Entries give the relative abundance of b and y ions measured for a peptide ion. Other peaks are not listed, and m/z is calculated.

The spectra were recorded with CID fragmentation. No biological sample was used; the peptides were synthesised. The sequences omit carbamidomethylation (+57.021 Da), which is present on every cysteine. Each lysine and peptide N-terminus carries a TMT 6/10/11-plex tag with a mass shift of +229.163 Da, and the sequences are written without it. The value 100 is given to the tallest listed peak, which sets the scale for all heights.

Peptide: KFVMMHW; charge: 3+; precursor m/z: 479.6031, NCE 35
[205.097,6] [y1]
[342.156,4] [y2]
[352.156,1] [y5^2]
[367.752,2] [b2^2]
[417.286,29] [b3^2]
[473.197,9] [y3]
[482.806,9] [b4^2]
[548.327,100] [b5^2]
[604.237,4] [y4]
[616.856,72] [b6^2]
[1095.646,3] [b5]

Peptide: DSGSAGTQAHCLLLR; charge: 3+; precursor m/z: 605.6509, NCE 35
[175.119,3] [y1]
[257.689,3] [y4^2]
[288.203,10] [y2]
[337.705,2] [y5^2]
[345.197,7] [b1]
[401.287,12] [y3]
[406.234,39] [y6^2]
[432.229,6] [b2]
[441.753,18] [y7^2]
[489.251,14] [b3]
[505.782,15] [y8^2]
[514.371,43] [y4]
[556.306,18] [y9^2]
[571.275,25] [b10^2]
[576.283,45] [b4]
[584.816,100] [y10^2]
[620.335,8] [y11^2]
[647.320,33] [b5]
[651.291,32] [b11^2]
[663.851,33] [y12^2]
[674.402,78] [y5]
[692.362,7] [y13^2]
[704.341,33] [b6]
[707.833,19] [b12^2]
[735.878,11] [y14^2]
[764.375,45] [b13^2]
[805.389,24] [b7]
[811.461,76] [y6]
[820.917,23] [b14^2]
[882.498,41] [y7]
[933.448,16] [b8]
[1004.485,26] [b9]
[1010.556,10] [y8]
[1111.604,2] [y9]

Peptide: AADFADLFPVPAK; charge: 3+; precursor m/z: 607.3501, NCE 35
[272.686,43] [y3^2]
[301.207,2] [b1]
[370.747,60] [y5^2]
[372.244,9] [b2]
[376.276,40] [y1]
[444.281,16] [y6^2]
[447.313,11] [y2]
[487.271,13] [b3]
[500.823,2] [y7^2]
[544.366,100] [y3]
[558.337,5] [y8^2]
[593.855,6] [y9^2]
[634.340,2] [b4]
[643.434,5] [y4]
[667.390,23] [y10^2]
[705.377,2] [b5]
[724.903,2] [y11^2]
[740.487,91] [y5]
[820.404,15] [b6]
[887.555,2] [y6]
[933.488,36] [b7]
[1080.556,48] [b8]
[1276.677,8] [b10]

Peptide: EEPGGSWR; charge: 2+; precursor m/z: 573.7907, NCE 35
[175.119,6] [y1]
[359.213,23] [b1]
[361.198,4] [y2]
[448.230,1] [y3]
[488.255,84] [b2]
[505.252,2] [y4]
[562.273,2] [y5]
[585.308,2] [b3]
[642.330,11] [b4]
[659.326,100] [y6]
[699.351,14] [b5]
[786.383,35] [b6]
[788.369,19] [y7]
[972.462,15] [b7]

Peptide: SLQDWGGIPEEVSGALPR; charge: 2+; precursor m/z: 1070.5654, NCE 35
[317.202,4] [b1]
[385.256,2] [y3]
[430.286,8] [b2]
[456.293,1] [y4]
[513.314,3] [y5]
[558.345,14] [b3]
[600.346,6] [y6]
[673.372,100] [b4]
[699.415,16] [y7]
[828.457,16] [y8]
[859.451,16] [b5]
[916.473,14] [b6]
[957.500,3] [y9]
[973.494,45] [b7]
[1054.553,68] [y10]
[1086.578,47] [b8]
[1167.637,7] [y11]
[1224.658,16] [y12]
[1281.680,37] [y13]
[1312.673,7] [b10]
[1441.716,7] [b11]
[1467.759,86] [y14]
[1540.785,4] [b12]
[1582.786,12] [y15]
[1627.817,1] [b13]
[1710.845,5] [y16]
[1755.875,3] [b15]
[1823.929,4] [y17]
[1868.959,5] [b16]
[1966.012,1] [b17]

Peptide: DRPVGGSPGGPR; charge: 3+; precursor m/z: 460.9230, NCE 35
[175.119,12] [y1]
[242.137,12] [y5^2]
[251.153,13] [b2^2]
[272.172,3] [y2]
[299.679,2] [b3^2]
[314.164,1] [y7^2]
[329.193,4] [y3]
[342.675,2] [y8^2]
[345.197,19] [b1]
[349.213,2] [b4^2]
[377.724,7] [b5^2]
[386.215,10] [y4]
[392.209,2] [y9^2]
[406.235,5] [b6^2]
[440.735,14] [y10^2]
[449.751,31] [b7^2]
[483.267,32] [y5]
[498.277,3] [b8^2]
[501.298,6] [b2]
[518.786,26] [y11^2]
[526.788,34] [b9^2]
[555.299,100] [b10^2]
[570.299,4] [y6]
[598.351,3] [b3]
[603.825,18] [b11^2]
[627.321,11] [y7]
[684.342,27] [y8]
[783.411,3] [y9]
[880.464,15] [y10]
[898.494,2] [b7]

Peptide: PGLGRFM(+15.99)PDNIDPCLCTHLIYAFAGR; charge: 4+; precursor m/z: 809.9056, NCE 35
[450.246,2] [y4]
[474.583,1] [y12^3]
[502.781,1] [b7^2]
[521.283,4] [y5]
[524.290,3] [y9^2]
[574.814,1] [y10^2]
[608.821,7] [b9^2]
[636.315,1] [y16^3]
[654.830,1] [y11^2]
[665.842,2] [b10^2]
[674.329,2] [y17^3]
[684.346,16] [y6]
[710.451,2] [b5]
[711.372,4] [y12^2]
[712.672,2] [y18^3]
[722.384,4] [b11^2]
[745.022,5] [y19^3]
[776.369,15] [b18^3]
[779.898,75] [b12^2]
[791.387,13] [y13^2]
[794.034,100] [y20^3]
[797.430,21] [y7]
[814.064,6] [b19^3]
[828.424,2] [b13^2]
[839.913,29] [y14^2]
[843.057,2] [y21^3]
[851.759,6] [b20^3]
[857.519,1] [b6]
[895.091,2] [y22^3]
[897.427,3] [y15^2]
[906.113,6] [b21^3]
[908.440,5] [b14^2]
[910.515,12] [y8]
[914.098,2] [y23^3]
[929.792,4] [b22^3]
[951.793,3] [y24^3]
[953.969,3] [y16^2]
[964.982,5] [b15^2]
[970.800,2] [y25^3]
[978.815,3] [b23^3]
[1002.494,2] [b24^3]
[1004.555,5] [b7]
[1010.990,6] [y17^2]
[1021.501,3] [b25^3]
[1044.997,3] [b16^2]
[1047.573,5] [y9]
[1095.521,5] [b17^2]
[1117.030,2] [y19^2]
[1148.621,4] [y10]
[1308.652,2] [y11]
[1421.736,1] [y12]
[1558.789,1] [b12]

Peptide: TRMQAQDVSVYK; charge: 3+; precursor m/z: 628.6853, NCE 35
[373.713,1] [b4^2]
[376.276,10] [y1]
[473.261,6] [b6^2]
[530.774,100] [b7^2]
[539.339,27] [y2]
[580.308,19] [b8^2]
[638.407,6] [y3]
[673.358,9] [b10^2]
[725.440,20] [y4]
[746.418,6] [b4]
[754.890,5] [b11^2]
[777.419,1] [y11^2]
[824.508,20] [y5]
[939.535,2] [y6]
[1060.541,2] [b7]

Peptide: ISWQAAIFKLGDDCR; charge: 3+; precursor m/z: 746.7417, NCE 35
[335.150,56] [y2]
[343.254,8] [b1]
[430.286,7] [b2]
[450.177,23] [y3]
[546.787,2] [y7^2]
[565.203,2] [y4]
[616.366,5] [b3]
[620.321,9] [y8^2]
[622.225,7] [y5]
[676.863,5] [y9^2]
[712.382,5] [y10^2]
[735.309,9] [y6]
[752.458,11] [b9^2]
[809.000,9] [b10^2]
[811.930,4] [y12^2]
[815.461,5] [b5]
[837.511,7] [b11^2]
[886.498,8] [b6]
[895.024,42] [b12^2]
[904.969,4] [y13^2]
[948.485,30] [y14^2]
[952.538,100] [b13^2]
[999.582,8] [b7]
[1032.553,7] [b14^2]
[1092.567,2] [y7]
[1146.651,2] [b8]
[1239.635,3] [y8]

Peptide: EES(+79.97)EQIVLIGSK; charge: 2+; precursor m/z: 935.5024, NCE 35
[359.213,15] [b1]
[376.276,100] [y1]
[463.308,18] [y2]
[479.829,1] [y7^2]
[488.255,24] [b2]
[520.329,97] [y3]
[543.858,10] [y8^2]
[608.379,3] [y9^2]
[633.413,46] [y4]
[655.254,9] [b3]
[691.878,5] [y10^2]
[746.497,91] [y5]
[756.400,5] [y11^2]
[784.296,15] [b4]
[845.566,94] [y6]
[912.355,32] [b5]
[958.650,22] [y7]
[1025.439,37] [b6]
[1086.708,24] [y8]
[1124.507,58] [b7]
[1215.751,35] [y9]
[1237.591,35] [b8]
[1350.676,47] [b9]
[1382.749,6] [y10]
[1407.697,5] [b10]
[1494.729,16] [b11]
[1511.792,4] [y11]